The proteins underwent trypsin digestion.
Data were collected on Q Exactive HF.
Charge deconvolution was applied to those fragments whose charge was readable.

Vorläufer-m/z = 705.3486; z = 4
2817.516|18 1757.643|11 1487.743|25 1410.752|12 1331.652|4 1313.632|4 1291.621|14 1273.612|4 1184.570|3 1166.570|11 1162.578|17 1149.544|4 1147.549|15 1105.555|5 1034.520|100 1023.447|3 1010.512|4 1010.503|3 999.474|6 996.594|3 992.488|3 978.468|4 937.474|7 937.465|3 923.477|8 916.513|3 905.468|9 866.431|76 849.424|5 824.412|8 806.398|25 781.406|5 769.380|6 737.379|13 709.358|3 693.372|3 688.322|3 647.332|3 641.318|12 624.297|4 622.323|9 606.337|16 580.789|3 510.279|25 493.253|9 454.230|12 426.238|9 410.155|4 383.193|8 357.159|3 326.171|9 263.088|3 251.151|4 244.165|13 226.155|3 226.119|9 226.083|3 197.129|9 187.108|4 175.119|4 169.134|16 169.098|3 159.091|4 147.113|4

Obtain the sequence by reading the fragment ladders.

The 4+ precursor at m/z 705.3486 corresponds to a neutral mass of 2817.365 Da.

The y-ion series, read from the C-terminus, with a start of 19.018 (water plus a proton):
y1 175.119: +156.101 = R
y? 510.279: +335.160 = a gap (residues unknown)
y? 641.318: +131.039 = M
y? 769.380: +128.062 = Q
y? 866.431: +97.051 = P
y? 937.465: +71.034 = A
y? 1034.520: +97.055 = P
y? 1105.555: +71.035 = A
y? 1162.578: +57.023 = G
y? 1291.621: +129.043 = E
y? 1487.743: +196.122 = a gap that may be P + V (this step gives no order)
Last y ion to whole peptide (MH+): 1330.63 = a gap (residues unknown)

The b-ion series, read from the N-terminus, with a start of 1.007 (one proton):
b2 251.151: +250.144 = a gap that may be H + L/I (this step gives no order)
b? 493.253: +242.102 = a gap that may be N + Q (this step gives no order)
b? 606.337: +113.084 = L/I
b? 737.379: +131.042 = M
b? 824.412: +87.033 = S
b? 923.477: +99.065 = V
b? 1010.512: +87.035 = S
b? 1184.570: +174.058 = possibly S + S
b? 1331.652: +147.082 = F

These steps get as far as <gap 250.144><gap 242.102>LMSVS<gap 174.058>F<gap 196.122>EGAPAPQM<gap 335.160>R, leaving the gaps open. Each L may be isoleucine.

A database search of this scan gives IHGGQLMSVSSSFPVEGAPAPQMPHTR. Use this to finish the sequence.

Gap 250.144 -> IH (250.143)
Gap 242.102 -> GGQ (242.102)
Gap 174.058 -> SS (174.064)
Gap 196.122 -> PV (196.121)
Gap 335.160 -> PHT (335.159)
Calculated mass 2817.369 Da; observed 2817.365 Da.

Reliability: 0.99
Matched peaks: 169.10 -> AP internal, 169.13 -> PV-CO internal, 175.12 -> y1, 187.11 -> SV internal, 197.13 -> PV internal, 226.12 -> PQ internal, 251.15 -> b2, 326.17 -> PVE internal, 357.16 -> PQM internal, 383.19 -> PVEG internal, 454.23 -> PVEGA internal, 493.25 -> b5, 510.28 -> y4, 606.34 -> b6, 624.30 -> y5-NH3, 641.32 -> y5, 737.38 -> b7, 769.38 -> y6, 806.40 -> b8-H2O, 824.41 -> b8, 866.43 -> y7, 905.47 -> b9-H2O, 923.48 -> b9, 937.47 -> y8, 992.49 -> b10-H2O, 1010.51 -> b10, 1034.52 -> y9, 1105.56 -> y10, 1162.58 -> y11, 1166.57 -> b12-H2O, 1184.57 -> b12, 1273.61 -> y12-H2O, 1291.62 -> y12, 1313.63 -> b13-H2O, 1331.65 -> b13, 1487.74 -> y14